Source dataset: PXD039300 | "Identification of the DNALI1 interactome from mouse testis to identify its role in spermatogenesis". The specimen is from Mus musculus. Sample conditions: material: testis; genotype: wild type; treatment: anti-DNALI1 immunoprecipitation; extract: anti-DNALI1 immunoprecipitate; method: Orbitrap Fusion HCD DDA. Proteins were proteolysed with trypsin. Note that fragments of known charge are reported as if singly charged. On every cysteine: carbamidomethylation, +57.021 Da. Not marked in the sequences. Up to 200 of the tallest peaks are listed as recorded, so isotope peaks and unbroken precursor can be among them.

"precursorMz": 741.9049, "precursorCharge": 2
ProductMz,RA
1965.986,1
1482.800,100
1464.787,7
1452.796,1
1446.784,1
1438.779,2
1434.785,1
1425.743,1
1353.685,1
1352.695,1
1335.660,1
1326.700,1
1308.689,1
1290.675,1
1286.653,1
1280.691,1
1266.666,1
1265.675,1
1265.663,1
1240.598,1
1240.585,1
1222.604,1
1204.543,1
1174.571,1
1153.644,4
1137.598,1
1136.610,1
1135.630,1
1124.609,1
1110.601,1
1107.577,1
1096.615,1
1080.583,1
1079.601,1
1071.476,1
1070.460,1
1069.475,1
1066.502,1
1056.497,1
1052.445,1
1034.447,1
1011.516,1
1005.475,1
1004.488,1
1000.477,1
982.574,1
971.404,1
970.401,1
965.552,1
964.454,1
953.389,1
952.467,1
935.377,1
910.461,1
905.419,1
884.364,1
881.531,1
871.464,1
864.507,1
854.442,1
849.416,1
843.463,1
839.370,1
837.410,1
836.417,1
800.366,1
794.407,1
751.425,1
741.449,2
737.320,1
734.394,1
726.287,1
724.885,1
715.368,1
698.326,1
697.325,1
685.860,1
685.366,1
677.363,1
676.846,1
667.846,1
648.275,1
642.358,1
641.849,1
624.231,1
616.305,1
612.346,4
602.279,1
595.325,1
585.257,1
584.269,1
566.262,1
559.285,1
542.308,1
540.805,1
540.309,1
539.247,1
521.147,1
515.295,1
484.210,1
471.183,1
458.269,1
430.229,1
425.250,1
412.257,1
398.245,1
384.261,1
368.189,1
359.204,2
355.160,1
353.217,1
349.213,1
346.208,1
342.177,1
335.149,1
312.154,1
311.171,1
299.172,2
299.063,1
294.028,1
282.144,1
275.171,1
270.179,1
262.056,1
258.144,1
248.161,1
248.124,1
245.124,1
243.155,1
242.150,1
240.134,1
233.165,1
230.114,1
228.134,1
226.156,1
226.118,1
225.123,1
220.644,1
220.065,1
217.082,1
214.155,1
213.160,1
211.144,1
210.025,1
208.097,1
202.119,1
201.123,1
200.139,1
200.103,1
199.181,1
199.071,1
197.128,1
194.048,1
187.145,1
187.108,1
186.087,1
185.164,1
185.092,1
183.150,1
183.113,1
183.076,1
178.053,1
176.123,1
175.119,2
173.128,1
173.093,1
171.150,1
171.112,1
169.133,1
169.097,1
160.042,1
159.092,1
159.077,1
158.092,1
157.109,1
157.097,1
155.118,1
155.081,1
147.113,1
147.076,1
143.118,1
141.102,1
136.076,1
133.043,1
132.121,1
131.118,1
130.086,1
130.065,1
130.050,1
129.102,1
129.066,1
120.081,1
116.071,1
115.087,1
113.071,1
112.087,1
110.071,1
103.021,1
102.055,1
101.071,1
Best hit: ISEGNTLRPGVPSR (very likely)
PTMs: none
Formula: C62H107N21O21
Calculated mass: 1481.7950 Da
Explained intensity: 75%
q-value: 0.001
Observed mass: 1481.795 Da
Order not fixed by the main ion series: P12-S13
Interpreted peaks: 102.055 -> imm E, 112.087 -> imm R-NH3, 157.109 -> y1-H2O, 158.092 -> y1-NH3, 173.128 -> a2, 175.119 -> y1, 176.123 -> y1 isotope, 183.113 -> b2-H2O, 201.123 -> b2, 245.124 -> y2-NH3, 312.154 -> b3-H2O, 342.177 -> y3-NH3, 359.204 -> y3, 458.269 -> y4, 515.295 -> y5, 584.269 -> b6-H2O, 585.257 -> b6-NH3, 595.325 -> y6-NH3, 602.279 -> b6, 612.346 -> y6, 641.849 -> y12 2+, 676.846 -> y13-NH3 2+, 685.366 -> y13 2+, 715.368 -> b7, 751.425 -> y7-NH3, 843.463 -> a8, 854.442 -> b8-NH3, 864.507 -> y8-NH3, 871.464 -> b8, 881.531 -> y8, 965.552 -> y9-NH3, 982.574 -> y9, 1079.601 -> y10-NH3, 1096.615 -> y10, 1107.577 -> b11-NH3, 1124.609 -> b11, 1135.630 -> y11-H2O, 1136.610 -> y11-NH3, 1153.644 -> y11, 1265.663 -> y12-NH3, 1266.666 -> y12-NH3 isotope, 1280.691 -> a13, 1290.675 -> b13-H2O, 1308.689 -> b13, 1352.695 -> y13-NH3, 1482.800 -> precursor